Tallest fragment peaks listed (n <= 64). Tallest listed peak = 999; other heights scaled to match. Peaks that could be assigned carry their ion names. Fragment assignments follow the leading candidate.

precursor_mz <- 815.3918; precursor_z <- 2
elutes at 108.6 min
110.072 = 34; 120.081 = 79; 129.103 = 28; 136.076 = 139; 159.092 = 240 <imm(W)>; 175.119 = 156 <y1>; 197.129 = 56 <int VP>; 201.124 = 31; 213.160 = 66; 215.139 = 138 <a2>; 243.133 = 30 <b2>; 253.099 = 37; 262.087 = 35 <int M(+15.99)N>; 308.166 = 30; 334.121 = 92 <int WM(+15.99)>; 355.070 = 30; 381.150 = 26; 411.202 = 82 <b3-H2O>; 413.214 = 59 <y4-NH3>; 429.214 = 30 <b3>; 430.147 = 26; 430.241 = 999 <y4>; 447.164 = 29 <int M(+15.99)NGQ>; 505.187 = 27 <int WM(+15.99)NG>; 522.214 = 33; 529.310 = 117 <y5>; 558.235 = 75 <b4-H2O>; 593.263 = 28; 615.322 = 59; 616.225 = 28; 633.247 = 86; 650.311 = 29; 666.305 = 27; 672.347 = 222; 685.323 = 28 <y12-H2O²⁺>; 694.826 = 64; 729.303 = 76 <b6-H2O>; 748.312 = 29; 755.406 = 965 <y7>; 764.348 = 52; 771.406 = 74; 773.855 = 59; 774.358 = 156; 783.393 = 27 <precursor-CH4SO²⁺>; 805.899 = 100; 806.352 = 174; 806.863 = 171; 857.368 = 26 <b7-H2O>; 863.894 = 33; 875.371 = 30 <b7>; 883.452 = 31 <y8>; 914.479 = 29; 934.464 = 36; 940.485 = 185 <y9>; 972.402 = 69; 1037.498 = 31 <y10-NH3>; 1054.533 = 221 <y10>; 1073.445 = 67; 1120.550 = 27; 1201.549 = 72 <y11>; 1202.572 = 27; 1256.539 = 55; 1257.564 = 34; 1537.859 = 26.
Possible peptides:
- EIWM(+15.99)NGQPEVPGTR - confident, 99%
Mods: oxidation on M4
Calculated mass: 1628.7617 Da
Mass error: +4.5 ppm
Backbone bonds with an ion: 9 of 13
Protein match: Protein eva-1 homolog A (EVA1A, Q9H8M9)
Taxon: Homo sapiens
Measured neutral mass: 1628.769 Da
Order not fixed by the main ion series: E1-I2, P8-E9, P11-T13

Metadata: The sample comes from Homo sapiens. The sample: method: Q Exactive, LC-MS/MS. Proteins were subjected to digestion with trypsin. The spectra were recorded with HCD fragmentation.